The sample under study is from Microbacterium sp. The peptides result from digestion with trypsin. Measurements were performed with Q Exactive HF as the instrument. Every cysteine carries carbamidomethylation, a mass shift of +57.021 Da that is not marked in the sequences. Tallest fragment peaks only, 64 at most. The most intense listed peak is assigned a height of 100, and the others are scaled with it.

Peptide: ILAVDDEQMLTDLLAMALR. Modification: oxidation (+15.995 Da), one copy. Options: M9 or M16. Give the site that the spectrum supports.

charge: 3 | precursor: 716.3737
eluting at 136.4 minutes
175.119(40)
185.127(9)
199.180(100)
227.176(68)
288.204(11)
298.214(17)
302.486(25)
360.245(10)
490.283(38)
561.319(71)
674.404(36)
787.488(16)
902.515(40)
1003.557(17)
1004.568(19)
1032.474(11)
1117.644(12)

Take y4 at 490.283, y5 at 561.319 and y8 at 902.515: this evidence fits M9 and not M16. It sits on M9: ILAVDDEQM(ox)LTDLLAMALR.

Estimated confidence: 99%
Identified fragments: 175.119 = y1; 185.127 = int. LA; 199.180 = a2; 227.176 = b2; 288.204 = y2; 298.214 = b3; 490.283 = y4; 561.319 = y5; 674.404 = y6; 787.488 = y7; 902.515 = y8; 1003.557 = y9; 1004.568 = y9 iso1